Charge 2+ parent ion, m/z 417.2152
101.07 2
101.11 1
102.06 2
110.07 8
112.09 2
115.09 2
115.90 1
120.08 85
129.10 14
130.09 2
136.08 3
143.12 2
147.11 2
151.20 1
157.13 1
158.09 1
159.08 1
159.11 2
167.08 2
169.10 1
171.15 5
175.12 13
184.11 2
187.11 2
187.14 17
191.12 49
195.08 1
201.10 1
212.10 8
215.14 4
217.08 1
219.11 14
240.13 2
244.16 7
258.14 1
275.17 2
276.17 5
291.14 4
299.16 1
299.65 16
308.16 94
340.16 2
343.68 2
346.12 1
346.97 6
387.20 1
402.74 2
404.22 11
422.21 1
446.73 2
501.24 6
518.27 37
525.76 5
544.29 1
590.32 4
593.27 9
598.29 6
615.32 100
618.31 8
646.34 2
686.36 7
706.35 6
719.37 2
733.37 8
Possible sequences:
- FAPNQTR (confidence 99%)
Formula: C36H56N12O11; Error: -4.0 ppm; Explained intensity: 76%; Cleavages seen: 6 of 6; Source protein: Band 4.1-like protein 1 (Epb41l1, Q9Z2H5); Order taken from the database: none
Peak labels:
101.07,imm. Q
112.09,imm. R-NH3
120.08,imm. F
158.09,y1-NH3
169.10,int AP
175.12,y1
184.11,int PN-CO
191.12,a2
201.10,b2-H2O
212.10,int PN
219.11,b2
276.17,y2
299.16,y5-H2O++
299.65,y5-NH3++
308.16,y5++
340.16,int PNQ
343.68,y6++
387.20,y3-NH3
404.22,y3
501.24,y4-NH3
518.27,y4
598.29,y5-NH3
615.32,y5
686.36,y6

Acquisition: Origin (species): Mus musculus. Sample details: material: brain lysate; extract: RNA pulldown eluate (biotin elution). The protease here was trypsin. Acquisition instrument: Q Exactive HF.